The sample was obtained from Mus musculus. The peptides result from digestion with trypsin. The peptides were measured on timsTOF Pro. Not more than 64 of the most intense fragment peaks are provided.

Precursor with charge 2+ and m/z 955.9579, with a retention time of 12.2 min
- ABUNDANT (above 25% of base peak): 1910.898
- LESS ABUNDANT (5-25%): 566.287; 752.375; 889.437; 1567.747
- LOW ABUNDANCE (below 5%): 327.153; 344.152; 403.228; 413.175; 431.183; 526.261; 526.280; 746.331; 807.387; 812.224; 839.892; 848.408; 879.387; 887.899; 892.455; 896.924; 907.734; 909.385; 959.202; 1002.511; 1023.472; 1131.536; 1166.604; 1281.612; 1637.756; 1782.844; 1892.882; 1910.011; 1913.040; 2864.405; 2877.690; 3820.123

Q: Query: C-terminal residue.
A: Lysine, written K.

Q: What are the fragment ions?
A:
403.228,y3
566.287,y4
752.375,y5
889.437,y6
1002.511,y7
1567.747,y12
848.408,y13(2+)
1782.844,y14
344.152,b3
431.183,b4
746.331,b7
909.385,b8
839.892,y13-NH3(2+)
413.175,b4-H2O
526.261,b5-H2O
1910.898,parent

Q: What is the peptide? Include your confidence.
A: [+57.0215]-ASQSISDYLHWYQQK [fairly confident, 90%]